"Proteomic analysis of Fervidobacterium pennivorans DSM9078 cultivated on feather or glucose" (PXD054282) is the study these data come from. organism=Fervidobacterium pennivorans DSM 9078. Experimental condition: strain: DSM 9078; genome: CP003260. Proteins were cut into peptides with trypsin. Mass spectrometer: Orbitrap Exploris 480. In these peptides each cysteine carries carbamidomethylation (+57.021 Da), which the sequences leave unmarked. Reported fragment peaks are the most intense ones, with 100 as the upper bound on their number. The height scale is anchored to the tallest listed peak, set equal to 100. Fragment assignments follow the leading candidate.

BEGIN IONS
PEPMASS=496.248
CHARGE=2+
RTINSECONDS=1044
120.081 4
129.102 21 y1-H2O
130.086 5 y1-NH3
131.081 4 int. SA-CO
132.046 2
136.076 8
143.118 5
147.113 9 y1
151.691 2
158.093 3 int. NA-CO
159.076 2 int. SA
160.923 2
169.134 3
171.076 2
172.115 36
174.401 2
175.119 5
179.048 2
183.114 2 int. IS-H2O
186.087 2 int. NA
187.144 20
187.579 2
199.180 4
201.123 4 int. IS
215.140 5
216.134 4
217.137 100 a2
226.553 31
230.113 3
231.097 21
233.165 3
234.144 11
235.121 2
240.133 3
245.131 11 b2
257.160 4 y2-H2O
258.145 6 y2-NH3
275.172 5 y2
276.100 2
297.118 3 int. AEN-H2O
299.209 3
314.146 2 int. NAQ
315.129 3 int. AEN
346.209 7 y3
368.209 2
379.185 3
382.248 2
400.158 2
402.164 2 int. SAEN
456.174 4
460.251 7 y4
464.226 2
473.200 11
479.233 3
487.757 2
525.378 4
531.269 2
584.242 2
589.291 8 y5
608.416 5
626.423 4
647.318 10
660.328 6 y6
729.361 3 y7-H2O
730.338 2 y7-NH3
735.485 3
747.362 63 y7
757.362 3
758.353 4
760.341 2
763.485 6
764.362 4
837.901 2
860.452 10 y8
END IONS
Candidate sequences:
1) MISAENAQK: secure, 99%
Monoisotopic mass: 990.4804 Da | Share of listed intensity explained: 52% | Protein's organism: Fervidobacterium pennivorans | Observed mass: 990.481 Da | Cleavage: one end was not made by the enzyme | Order not shown by the fragments: none